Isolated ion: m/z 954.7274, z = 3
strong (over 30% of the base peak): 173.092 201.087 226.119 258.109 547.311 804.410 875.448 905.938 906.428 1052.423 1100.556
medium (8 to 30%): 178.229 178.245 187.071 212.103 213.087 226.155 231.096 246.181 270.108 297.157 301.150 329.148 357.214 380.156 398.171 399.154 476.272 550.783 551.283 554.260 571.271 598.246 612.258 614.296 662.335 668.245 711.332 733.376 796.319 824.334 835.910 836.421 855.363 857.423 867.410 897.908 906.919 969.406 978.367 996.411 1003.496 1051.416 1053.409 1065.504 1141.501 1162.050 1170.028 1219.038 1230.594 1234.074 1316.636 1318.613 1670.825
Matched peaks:
246.181  y2
476.272  y4
547.311  y5
662.335  y6
733.376  y7
804.410  y8
875.448  y9
1100.556  y11
550.783  y11^2
1316.636  y13
1670.825  y16
835.910  y16^2
201.087  b2
258.109  b3
329.148  b4
357.214  y3-18
905.938  y18-98^2
598.246  b7-98
173.092  a2
301.150  a4
187.071  internal EG
213.087  internal TE-18
226.119  internal PQ
226.155  internal PK
231.096  internal TE
297.157  internal PQA
554.260  internal PQAAAD
571.271  internal PKESE
Shortlist:
1) AEGAGT[+79.9663]EEEGT[+79.9663]PKESEPQAAADATEVK, 0.99
PTMs: phosphorylation on T6 and phosphorylation on T11
Calculated monoisotopic mass: 2861.1529 Da
Share of listed intensity explained: 61%
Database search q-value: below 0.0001
Protein match: Brain acid soluble protein 1 (Basp1, Q91XV3)
Taxon: Mus musculus
Measured neutral mass: 2861.160 Da
Order not fixed by the main ion series: A1-E2, G5-T11, P12-E14, S15-E16, P17-Q18, T24-E25, V26-K27

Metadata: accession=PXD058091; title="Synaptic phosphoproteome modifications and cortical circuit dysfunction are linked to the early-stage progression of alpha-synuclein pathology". Derived from Mus musculus. Recorded for this sample: strain: C57; material: sensorimotor cortex homogenate; treatment: monomeric alpha-synuclein (control); time: 3 months post-injection; extract: phosphopeptide enrichment (PolyMAC). For digestion, trypsin was used. These are HCD spectra acquired on Orbitrap Fusion Lumos.